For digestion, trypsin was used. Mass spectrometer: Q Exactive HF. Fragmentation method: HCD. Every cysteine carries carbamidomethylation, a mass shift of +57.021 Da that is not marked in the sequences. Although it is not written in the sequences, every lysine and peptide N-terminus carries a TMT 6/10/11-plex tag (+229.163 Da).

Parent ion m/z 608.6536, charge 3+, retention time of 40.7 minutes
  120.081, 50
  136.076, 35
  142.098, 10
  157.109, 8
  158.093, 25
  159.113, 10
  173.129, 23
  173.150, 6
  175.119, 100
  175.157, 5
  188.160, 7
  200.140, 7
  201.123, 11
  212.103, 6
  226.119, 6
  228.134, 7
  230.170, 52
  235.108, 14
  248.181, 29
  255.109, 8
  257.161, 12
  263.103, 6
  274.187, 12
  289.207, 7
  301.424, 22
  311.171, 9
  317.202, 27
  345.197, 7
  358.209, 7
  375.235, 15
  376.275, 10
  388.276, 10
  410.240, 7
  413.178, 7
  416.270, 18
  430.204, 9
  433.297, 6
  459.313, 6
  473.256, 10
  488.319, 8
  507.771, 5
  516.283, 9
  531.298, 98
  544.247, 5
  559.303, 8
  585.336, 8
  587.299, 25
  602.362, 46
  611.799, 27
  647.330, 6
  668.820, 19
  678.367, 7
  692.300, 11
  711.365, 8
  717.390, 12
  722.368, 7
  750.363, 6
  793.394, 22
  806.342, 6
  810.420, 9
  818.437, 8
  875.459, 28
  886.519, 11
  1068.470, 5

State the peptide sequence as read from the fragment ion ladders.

Given a precursor m/z of 608.6536 and a charge of 3+, the neutral mass equals 1822.939 Da.

The y series goes from the C-terminus, and its starting value is water plus a proton (19.018):
y1 175.119: +156.101 = R
y2 274.187: +99.068 = V
y3 375.235: +101.048 = T
y4 488.319: +113.084 = L/I
y5 602.362: +114.043 = N
y6 717.390: +115.028 = D
y7 818.437: +101.047 = T
y8 875.459: +57.022 = G
End of the y ladder to MH+: 948.49 = an unresolved gap

b ions in order from the N-terminus, measured from a proton (1.007):
b1 317.202: +316.195 = S with the terminal +229.16
b2 416.270: +99.068 = V
b3 531.298: +115.028 = D
b4 678.367: +147.069 = F
b5 793.394: +115.027 = tentatively D

Given the precursor mass, the b ion at 793.394 and the y ion at 875.459 break bonds that are 156.10 apart: R

Partial sequence: SVDF[gap 115.027]RGTDNLTVR. Any L could be I.

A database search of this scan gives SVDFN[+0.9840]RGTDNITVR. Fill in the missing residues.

115.027 = N[+0.9840] (calculated 115.027)
Peptide mass: 1822.938 Da (calculated).

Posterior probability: 0.99
Fragment ions:
imm. F 120.081
y1-H2O 157.109
y1-NH3 158.093
internal TV-CO 173.129
y1 175.119
internal NI-CO 200.140
internal TV 201.123
internal NI 228.134
whole tag 230.170
internal DF-CO 235.108
y2-NH3 257.161
internal DF 263.103
y2 274.187
a1 289.207
b1 317.202
y3-NH3 358.209
y3 375.235
a2 388.276
b2 416.270
internal N[+0.9840]RGT 430.204
y4 488.319
y9-NH3(2+) 507.771
y9(2+) 516.283
b3 531.298
y5-NH3 585.336
y5 602.362
b9(2+) 611.799
y11(2+) 647.330
b10(2+) 668.820
b4 678.367
y6 717.390
b5 793.394
y7 818.437
y8 875.459